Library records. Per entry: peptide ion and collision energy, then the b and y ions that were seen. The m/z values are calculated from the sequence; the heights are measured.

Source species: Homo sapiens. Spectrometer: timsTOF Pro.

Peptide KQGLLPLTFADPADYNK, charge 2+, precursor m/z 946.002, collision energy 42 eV
424.219|100.00(y3) 1351.653|97.41(y12) 707.336|69.24(y6) 540.350|66.02(b5) 1464.737|57.03(y13) 998.603|50.00(b9) 427.266|44.24(b4) 851.535|42.94(b8)
637.403|41.67(b6) 1184.667|39.75(b11) 750.487|28.20(b7) 1254.600|25.00(y11) 1352.757|23.72(b13) 1141.516|14.10(y10) 893.400|7.05(y8)

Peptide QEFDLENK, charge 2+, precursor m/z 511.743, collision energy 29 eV
765.378|100.00(y6) 633.288|83.45(b5) 390.198|75.20(y3) 618.309|67.68(y5) 503.282|44.36(y4) 894.420|39.84(y7) 876.373|39.09(b7) 762.330|30.08(b6)

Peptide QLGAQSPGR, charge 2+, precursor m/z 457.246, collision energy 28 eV
544.284|100.00(y5) 615.321|98.54(y6) 299.171|61.57(b3) 232.140|53.22(y2) 785.426|40.89(y8)

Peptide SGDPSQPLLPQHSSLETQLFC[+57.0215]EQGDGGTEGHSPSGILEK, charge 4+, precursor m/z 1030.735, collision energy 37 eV
895.452|100.00(b9) 743.430|98.49(y7) 669.284|96.19(b7) 899.416|96.19(y18²⁺) 834.895|84.72(y17²⁺) 837.410|72.51(b16²⁺) 1082.039|70.21(b20²⁺) 1173.537|70.21(y22²⁺)
572.231|68.70(b6) 772.889|67.19(b15²⁺) 1257.622|54.98(b12) 782.368|51.90(b8) 357.140|45.80(b4) 1052.966|41.99(y20²⁺) 1008.505|41.21(b19²⁺) 559.345|40.45(y5)
577.296|39.70(y11²⁺) 1433.651|35.89(b27²⁺) 1288.582|16.03(y24²⁺)

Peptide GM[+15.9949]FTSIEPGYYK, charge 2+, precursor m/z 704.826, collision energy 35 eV
653.296|100.00(b6) 756.356|89.11(y6) 869.440|87.26(y7) 627.314|80.91(y5) 956.472|79.98(y8) 453.180|79.10(b4) 473.239|63.62(y3) 352.133|57.28(b3)
1204.589|55.47(y10) 782.339|50.00(b7) 1057.520|35.45(y9)

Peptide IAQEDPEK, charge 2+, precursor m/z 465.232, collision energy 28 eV
745.336|100.00(y6) 816.373|100.00(y7) 488.235|98.39(y4) 373.208|75.83(y3) 617.278|58.89(y5)

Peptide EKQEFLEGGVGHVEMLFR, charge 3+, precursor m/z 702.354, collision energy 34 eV
722.374|100.00(y13²⁺) 860.430|93.85(y15²⁺) 386.203|84.57(b3) 466.245|82.71(y7²⁺) 1201.615|77.78(y11) 795.909|72.22(y14²⁺) 601.311|62.35(y11²⁺) 665.832|49.39(y12²⁺)
515.246|46.29(b4) 705.854|44.43(b13²⁺) 988.503|43.21(y8) 892.438|39.50(b16²⁺) 1018.484|39.50(b9) 566.312|30.25(y4) 695.354|30.25(y5) 988.507|30.25(y17²⁺)
1117.552|25.93(b10) 1144.593|25.93(y10) 1311.633|25.93(b12) 931.482|25.32(y7) 775.398|16.66(b6) 794.423|14.82(y6)

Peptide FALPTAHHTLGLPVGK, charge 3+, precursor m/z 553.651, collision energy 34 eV
400.255|100.00(y4) 219.113|91.99(b2) 664.378|70.07(y13²⁺) 570.361|54.54(y6) 573.806|45.46(b11²⁺) 565.327|41.19(y11²⁺) 1146.605|39.58(b11) 921.552|35.30(y9)
683.445|29.42(y7) 1230.695|28.34(y12) 784.493|20.85(y8)

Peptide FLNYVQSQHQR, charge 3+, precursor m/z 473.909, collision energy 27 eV
783.386|100.00(y6) 441.731|86.96(y7²⁺) 882.454|58.69(y7) 568.295|54.35(y4) 440.236|50.54(y3) 637.334|48.90(b5) 303.178|48.36(y2) 765.393|47.29(b6)
375.203|45.12(b3) 655.327|30.98(y5) 261.160|29.88(b2)

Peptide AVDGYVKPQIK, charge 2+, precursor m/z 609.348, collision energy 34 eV
485.308|100.00(y4) 506.225|88.28(b5) 1047.583|79.69(y9) 388.255|75.00(y3) 958.499|56.25(b9) 712.472|50.78(y6) 605.293|46.09(b6) 613.403|44.53(y5)
286.140|39.06(b3) 932.556|32.81(y8)

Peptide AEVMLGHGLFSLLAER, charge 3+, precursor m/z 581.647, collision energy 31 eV
688.399|100.00(y6) 722.392|96.34(y13²⁺) 656.872|87.11(y12²⁺) 771.927|79.74(y14²⁺) 836.448|66.26(y15²⁺) 300.155|52.78(b3) 1005.573|52.78(y9) 908.466|50.29(b9)
488.283|43.55(y4) 375.199|39.87(y3) 600.330|39.87(y11²⁺) 835.467|35.57(y7) 948.551|35.57(y8) 1199.653|31.30(y11) 1142.566|12.88(b11)

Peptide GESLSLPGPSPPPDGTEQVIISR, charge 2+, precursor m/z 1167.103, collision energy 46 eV
1408.743|100.00(y13) 587.304|83.50(b6) 488.319|71.83(y4) 925.463|66.02(b10) 741.378|64.06(b8)

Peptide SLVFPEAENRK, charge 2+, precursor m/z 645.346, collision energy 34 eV
990.500|100.00(y8) 300.192|92.63(b3) 843.432|65.04(y7) 201.123|58.89(b2) 617.337|58.30(y5) 746.379|54.59(y6) 447.260|54.00(b4) 1089.569|51.51(y9)
546.299|47.85(y4)

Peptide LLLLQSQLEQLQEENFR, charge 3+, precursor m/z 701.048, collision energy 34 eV
436.230|100.00(y3) 694.315|99.05(y5) 935.458|90.46(y7) 227.175|86.66(b2) 453.344|72.38(b4) 581.402|68.58(b5) 1305.643|63.78(y10) 909.577|62.83(b8)
1063.517|62.83(y8) 565.273|59.99(y4) 822.374|59.99(y6) 994.526|51.42(y16²⁺) 717.355|39.03(y11²⁺) 1520.734|32.39(y12) 796.493|30.47(b7) 653.325|28.57(y10²⁺)
1166.678|24.76(b10)